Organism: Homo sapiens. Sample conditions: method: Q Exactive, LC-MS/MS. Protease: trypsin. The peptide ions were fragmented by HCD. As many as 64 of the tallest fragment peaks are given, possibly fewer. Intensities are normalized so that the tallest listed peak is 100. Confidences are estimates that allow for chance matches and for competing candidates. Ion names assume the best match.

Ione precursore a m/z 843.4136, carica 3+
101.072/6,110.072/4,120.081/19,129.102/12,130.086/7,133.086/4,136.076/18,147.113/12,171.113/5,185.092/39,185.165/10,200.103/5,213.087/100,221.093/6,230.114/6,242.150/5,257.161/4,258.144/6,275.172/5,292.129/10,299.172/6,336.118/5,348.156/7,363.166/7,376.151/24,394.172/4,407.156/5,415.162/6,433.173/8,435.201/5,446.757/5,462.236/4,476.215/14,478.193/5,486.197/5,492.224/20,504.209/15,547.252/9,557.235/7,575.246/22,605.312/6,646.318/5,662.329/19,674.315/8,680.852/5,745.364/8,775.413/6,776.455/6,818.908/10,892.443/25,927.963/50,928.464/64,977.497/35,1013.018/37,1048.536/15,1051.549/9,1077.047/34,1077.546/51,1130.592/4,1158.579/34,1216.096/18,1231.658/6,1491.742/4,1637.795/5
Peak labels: 147.113 = y1 +K, 275.172 = y2 +Q, 435.201 = y3 +C(cam), 492.224 = y4 +G, 605.312 = y5 +L, 662.329 = y6 +G, 775.413 = y7 +L, 1231.658 = y11, 680.852 = y12++ +E, 818.908 = y14++ +FE, 892.443 = y15++ +F, 927.963 = y16++ +A, 977.497 = y17++ +V, 1013.018 = y18++ +A, 1048.536 = y19++ +A, 1077.047 = y20++ +G, 1158.579 = y21++ +Y, 1216.096 = y22++ +D, 213.087 = b2 +PD, 376.151 = b3 +Y, 433.173 = b4 +G, 504.209 = b5 +A, 575.246 = b6 +A, 674.315 = b7 +V, 129.102 = y1-H2O, 130.086 = y1-NH3, 257.161 = y2-H2O, 258.144 = y2-NH3, 415.162 = b4-H2O, 486.197 = b5-H2O, 557.235 = b6-H2O, 185.092 = a2, 348.156 = a3, 476.215 = a5, 547.252 = a6, 646.318 = a7, 171.113 = internal AV, 200.103 = internal GAA, 221.093 = internal YG, 242.150 = internal QL, 292.129 = internal YGA, 299.172 = internal QLG, 336.118 = internal DYG, 363.166 = internal YGAA, 407.156 = internal DYGA, 101.072 = imm(Q), 120.081 = imm(F), 136.076 = imm(Y), 928.464 = y16++ 13C, 1077.546 = y20++ 13C
Likeliest peptide: PDYGAAVAFFEETARQLGLGC(cam)QK
Chance of being right: 0.99
Modifications: carbamidomethylation on C21 | Calculated monoisotopic mass: 2527.2166 Da | Mass error: +1.0 ppm | Bond coverage: 18 of 22 | Taxon: Homo sapiens | Measured neutral mass: 2527.219 Da | Residues whose order the peaks leave open: F10-E11, T13-Q16